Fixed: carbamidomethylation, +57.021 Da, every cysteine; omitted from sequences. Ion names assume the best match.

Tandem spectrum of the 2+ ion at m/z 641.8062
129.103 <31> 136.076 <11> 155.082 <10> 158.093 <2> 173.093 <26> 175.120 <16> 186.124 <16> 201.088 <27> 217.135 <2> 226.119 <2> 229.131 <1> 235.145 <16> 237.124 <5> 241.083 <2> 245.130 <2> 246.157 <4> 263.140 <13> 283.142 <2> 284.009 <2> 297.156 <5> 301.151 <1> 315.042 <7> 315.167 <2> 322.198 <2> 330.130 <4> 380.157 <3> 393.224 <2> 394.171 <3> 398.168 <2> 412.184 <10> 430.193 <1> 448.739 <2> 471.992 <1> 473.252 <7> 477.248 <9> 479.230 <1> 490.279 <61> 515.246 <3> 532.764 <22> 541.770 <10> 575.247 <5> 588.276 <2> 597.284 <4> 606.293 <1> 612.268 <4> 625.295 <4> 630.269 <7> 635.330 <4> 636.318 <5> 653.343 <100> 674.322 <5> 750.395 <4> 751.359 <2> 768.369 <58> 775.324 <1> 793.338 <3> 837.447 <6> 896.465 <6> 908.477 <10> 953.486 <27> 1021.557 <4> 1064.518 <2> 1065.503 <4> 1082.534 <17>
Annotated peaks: 175.120 y1 +R, 246.157 y2 +A, 393.224 y3 +F, 490.279 y4 +P, 653.343 y5 +Y, 768.369 y6 +D, 896.465 y7 +K, 448.739 y7(2+), 953.486 y8 +G, 477.248 y8(2+), 1082.534 y9 +E, 541.770 y9(2+), 606.293 y10(2+) +E, 201.088 b2 +AE, 330.130 b3 +E, 515.246 b5 +GK, 630.269 b6 +D, 793.338 b7 +Y, 158.093 y1-NH3, 229.131 y2-NH3, 473.252 y4-NH3, 636.318 y5-NH3, 1064.518 y9-H2O, 1065.503 y9-NH3, 532.764 y9-H2O(2+), 597.284 y10-H2O(2+), 612.268 b6-H2O, 775.324 b7-H2O, 173.093 a2, 186.124 int. GK, 217.135 int. PF-CO, 245.130 int. PF, 297.156 int. EGK-H2O, 301.151 int. GKD, 315.167 int. EGK, 430.193 int. EGKD, 479.230 int. YPFA, 136.076 immonium Y
Possible peptides: {"AEEGKDYPFAR": "firm, 99%"}
Modifications: none | Elemental formula: C57H83N15O19 | Monoisotopic mass: 1281.5990 Da | Backbone bonds with an ion: 10 of 10 | Source protein: DNA methyltransferase 1-associated protein 1 (DMAP1, Q9NPF5) | Position in protein: 118-128 | Taxon: Homo sapiens | Neutral mass: 1281.598 Da | Residues the ladder does not order: none

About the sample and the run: This sample is of Homo sapiens origin. Fragmentation type: HCD.